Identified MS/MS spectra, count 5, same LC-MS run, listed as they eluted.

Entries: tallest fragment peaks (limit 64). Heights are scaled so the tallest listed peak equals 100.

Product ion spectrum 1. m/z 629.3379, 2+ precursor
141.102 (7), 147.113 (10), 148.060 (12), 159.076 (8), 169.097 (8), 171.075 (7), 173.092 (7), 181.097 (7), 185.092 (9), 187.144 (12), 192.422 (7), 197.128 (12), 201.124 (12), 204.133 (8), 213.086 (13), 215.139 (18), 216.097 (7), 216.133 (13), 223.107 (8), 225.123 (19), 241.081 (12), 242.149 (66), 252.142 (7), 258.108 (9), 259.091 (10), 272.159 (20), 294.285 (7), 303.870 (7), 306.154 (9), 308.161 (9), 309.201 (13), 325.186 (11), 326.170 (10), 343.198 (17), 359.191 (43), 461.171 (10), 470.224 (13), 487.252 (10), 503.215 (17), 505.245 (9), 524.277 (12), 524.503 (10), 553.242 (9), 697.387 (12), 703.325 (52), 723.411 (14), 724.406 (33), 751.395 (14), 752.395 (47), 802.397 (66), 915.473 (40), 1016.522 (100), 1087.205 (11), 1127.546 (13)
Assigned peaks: y1 (147.113), y3 (359.191), y4 (487.252), y6 (703.325), y7 (802.397), y8 (915.473), y9 (1016.522), b2 (242.149), b3 (343.198), y4-NH3 (470.224), y10-NH3 (1127.546), b2-NH3 (225.123), b3-H2O (325.186), b3-NH3 (326.170), int(PN(deam)-CO) (185.092), int(TL-CO) (187.144), int(TL-H2O) (197.128), int(PN(deam)) (213.086), int(TL) (215.139), int(EQ) (258.108)
Candidate peptides:
- LQTLVSEQPN(deam)K, very strong

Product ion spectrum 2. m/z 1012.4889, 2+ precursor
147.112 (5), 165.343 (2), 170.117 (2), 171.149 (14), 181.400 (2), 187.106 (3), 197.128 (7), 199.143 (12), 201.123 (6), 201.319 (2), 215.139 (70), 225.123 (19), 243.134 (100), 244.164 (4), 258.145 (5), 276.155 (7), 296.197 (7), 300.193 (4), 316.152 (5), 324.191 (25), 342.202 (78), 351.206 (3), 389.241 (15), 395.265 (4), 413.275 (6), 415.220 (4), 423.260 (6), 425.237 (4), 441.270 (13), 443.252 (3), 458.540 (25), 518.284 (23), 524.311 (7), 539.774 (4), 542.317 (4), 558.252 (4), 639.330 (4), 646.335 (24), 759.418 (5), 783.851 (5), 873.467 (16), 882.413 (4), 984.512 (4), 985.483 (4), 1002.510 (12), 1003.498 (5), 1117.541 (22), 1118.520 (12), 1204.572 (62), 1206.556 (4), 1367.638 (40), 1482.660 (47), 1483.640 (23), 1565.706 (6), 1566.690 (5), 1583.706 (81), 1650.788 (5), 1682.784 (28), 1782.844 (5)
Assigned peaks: y1 (147.112), y2 (276.155), y3 (389.241), y4 (518.284), y5 (646.335), y6 (759.418), y7 (873.467), y8 (1002.510), y9 (1117.541), y10 (1204.572), y11 (1367.638), y12 (1482.660), y13 (1583.706), y14 (1682.784), b2 (243.134), b3 (342.202), b4 (441.270), b5 (542.317), y2-H2O (258.145), y8-NH3 (985.483), y13-H2O (1565.706), y13-NH3 (1566.690), y13-NH3 2+ (783.851), y15-H2O 2+ (882.413), b2-H2O (225.123), b3-H2O (324.191), b4-H2O (423.260), b5-H2O (524.311), b6-H2O (639.330), a2 (215.139), a4 (413.275), int(VV-CO) (171.149), int(VV) (199.143), int(VT) (201.123), int(VVT) (300.193), int(VTD) (316.152), int(VVTD) (415.220)
Candidate peptides:
- EIVVTDYSDQ(deam)NLQELEK, strong

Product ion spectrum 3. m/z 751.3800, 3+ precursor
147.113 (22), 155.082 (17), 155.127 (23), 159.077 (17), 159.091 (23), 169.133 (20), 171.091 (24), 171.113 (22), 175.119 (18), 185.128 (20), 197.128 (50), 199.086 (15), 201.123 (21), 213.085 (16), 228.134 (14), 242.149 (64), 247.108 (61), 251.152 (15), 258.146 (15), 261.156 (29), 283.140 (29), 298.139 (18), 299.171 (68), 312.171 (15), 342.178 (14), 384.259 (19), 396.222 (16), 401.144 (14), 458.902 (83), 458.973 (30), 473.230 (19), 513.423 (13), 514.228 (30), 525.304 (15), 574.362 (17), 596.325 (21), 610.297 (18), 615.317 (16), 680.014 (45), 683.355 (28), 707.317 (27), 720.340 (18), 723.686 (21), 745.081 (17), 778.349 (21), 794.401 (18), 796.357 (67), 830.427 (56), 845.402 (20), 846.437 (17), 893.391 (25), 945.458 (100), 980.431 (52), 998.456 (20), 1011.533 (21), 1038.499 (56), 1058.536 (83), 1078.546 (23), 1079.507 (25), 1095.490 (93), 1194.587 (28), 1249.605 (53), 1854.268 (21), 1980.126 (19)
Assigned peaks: y1 (175.119), y6 (596.325), y7 (683.355), y7 2+ (342.178), y8 (830.427), y9 (945.458), y9 2+ (473.230), y10 (1058.536), b6 (610.297), b8 (796.357), b10 (1038.499), b11 (1095.490), b12 (1194.587), b8-H2O (778.349)
Candidate peptides:
- (pyro)-QSRPGTADLEGVIDFSAAHAAR, strong

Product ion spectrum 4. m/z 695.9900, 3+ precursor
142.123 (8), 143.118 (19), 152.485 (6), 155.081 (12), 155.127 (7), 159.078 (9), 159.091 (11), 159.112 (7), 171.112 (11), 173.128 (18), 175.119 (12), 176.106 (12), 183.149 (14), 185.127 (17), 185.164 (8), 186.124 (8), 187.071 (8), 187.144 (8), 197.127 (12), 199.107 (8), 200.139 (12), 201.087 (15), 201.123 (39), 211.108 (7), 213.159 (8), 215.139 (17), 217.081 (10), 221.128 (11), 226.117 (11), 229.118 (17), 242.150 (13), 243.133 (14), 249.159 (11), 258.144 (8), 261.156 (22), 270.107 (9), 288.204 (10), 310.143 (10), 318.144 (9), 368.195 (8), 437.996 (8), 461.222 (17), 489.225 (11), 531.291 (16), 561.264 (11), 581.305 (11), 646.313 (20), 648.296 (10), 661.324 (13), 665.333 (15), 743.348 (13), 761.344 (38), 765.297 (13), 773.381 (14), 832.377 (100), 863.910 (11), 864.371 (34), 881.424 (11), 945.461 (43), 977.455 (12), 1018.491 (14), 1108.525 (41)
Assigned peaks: y1 (175.119), y2 (288.204), y4 (531.291), y5 (646.313), y6 (761.344), y7 (832.377), y8 (945.461), y9 (1108.525), b2 (201.087), b7 (765.297), b8 (864.371), b9 (977.455)
Candidate peptides:
- AEGSEYQVLYIADDNEIR via the M+1 peak, strong

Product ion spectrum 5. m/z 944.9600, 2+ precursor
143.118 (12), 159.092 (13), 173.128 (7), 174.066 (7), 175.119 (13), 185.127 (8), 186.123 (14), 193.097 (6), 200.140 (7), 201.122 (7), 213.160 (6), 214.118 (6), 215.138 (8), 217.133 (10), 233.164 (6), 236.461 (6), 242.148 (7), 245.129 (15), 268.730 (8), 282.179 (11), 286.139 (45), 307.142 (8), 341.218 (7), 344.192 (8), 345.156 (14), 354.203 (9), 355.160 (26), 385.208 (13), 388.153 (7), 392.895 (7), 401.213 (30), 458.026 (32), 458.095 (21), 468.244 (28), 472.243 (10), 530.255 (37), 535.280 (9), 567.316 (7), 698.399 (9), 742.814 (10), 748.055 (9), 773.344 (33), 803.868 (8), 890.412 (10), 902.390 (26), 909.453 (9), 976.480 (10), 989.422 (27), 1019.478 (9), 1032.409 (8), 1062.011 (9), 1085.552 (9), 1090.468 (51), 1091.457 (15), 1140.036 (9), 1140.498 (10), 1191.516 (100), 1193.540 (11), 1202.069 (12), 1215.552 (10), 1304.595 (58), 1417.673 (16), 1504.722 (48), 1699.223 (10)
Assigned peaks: y1 (175.119), y3 (401.213), y4 (530.255), y7 (773.344), y8 (902.390), y9 (989.422), y10 (1090.468), y11 (1191.516), y12 (1304.595), y13 (1417.673), y14 (1504.722), b3 (286.139), b4 (385.208), b5 (472.243), b7 (698.399), b6-H2O (567.316), int(SL-CO) (173.128), int(SL) (201.122), int(LV) (213.160), int(LT) (215.138)
Candidate peptides:
- DGLVSLLTTSEGADEPQ(deam)R, very strong

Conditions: The sample originates from Homo sapiens. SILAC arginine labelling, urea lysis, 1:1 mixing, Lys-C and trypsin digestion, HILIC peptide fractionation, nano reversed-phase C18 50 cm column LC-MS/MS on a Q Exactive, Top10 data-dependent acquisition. Sample conditions: strain: U2OS; material: whole cell lysate; method: SILAC (light vs heavy arginine), Q Exactive Top10 DDA. Proteins were digested with trypsin. The data were collected using HCD fragmentation.